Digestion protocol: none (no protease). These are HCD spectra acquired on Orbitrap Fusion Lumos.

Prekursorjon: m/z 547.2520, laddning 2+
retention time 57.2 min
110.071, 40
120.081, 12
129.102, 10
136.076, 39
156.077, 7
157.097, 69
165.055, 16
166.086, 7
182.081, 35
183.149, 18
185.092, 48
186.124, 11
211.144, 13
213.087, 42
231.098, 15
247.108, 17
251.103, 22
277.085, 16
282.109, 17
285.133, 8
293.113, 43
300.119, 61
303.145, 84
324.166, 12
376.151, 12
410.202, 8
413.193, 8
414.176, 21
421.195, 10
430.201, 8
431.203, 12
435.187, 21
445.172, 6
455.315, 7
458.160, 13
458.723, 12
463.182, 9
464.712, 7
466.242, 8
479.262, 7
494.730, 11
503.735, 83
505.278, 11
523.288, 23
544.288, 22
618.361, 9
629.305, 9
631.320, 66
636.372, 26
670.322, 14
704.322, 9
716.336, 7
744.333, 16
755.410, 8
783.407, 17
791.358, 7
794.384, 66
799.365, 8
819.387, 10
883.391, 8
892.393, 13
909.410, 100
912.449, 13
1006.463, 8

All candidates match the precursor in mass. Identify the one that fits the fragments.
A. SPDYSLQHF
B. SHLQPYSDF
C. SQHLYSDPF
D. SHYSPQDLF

A
In terms of matched b and y ions, the counts are 14 for A, 5 for B, 7 for C and 4 for D.

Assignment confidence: high
Marked peaks: {"110.07": "immonium H", "120.08": "immonium F", "136.08": "immonium Y", "157.10": "a2", "166.09": "y1", "185.09": "b2", "213.09": "PD internal", "251.10": "YS internal", "282.11": "b3-H2O", "285.13": "y2-H2O", "300.12": "b3", "303.15": "y2", "376.15": "PDY internal", "413.19": "y3-H2O", "414.18": "y3-NH3", "431.20": "y3", "435.19": "a4", "445.17": "b4-H2O", "463.18": "b4", "464.71": "b8²⁺", "466.24": "SLQH internal", "494.73": "y8-H2O²⁺", "503.74": "y8²⁺", "544.29": "y4", "631.32": "y5", "704.32": "PDYSLQ internal", "791.36": "b7", "794.38": "y6", "909.41": "y7", "1006.46": "y8"}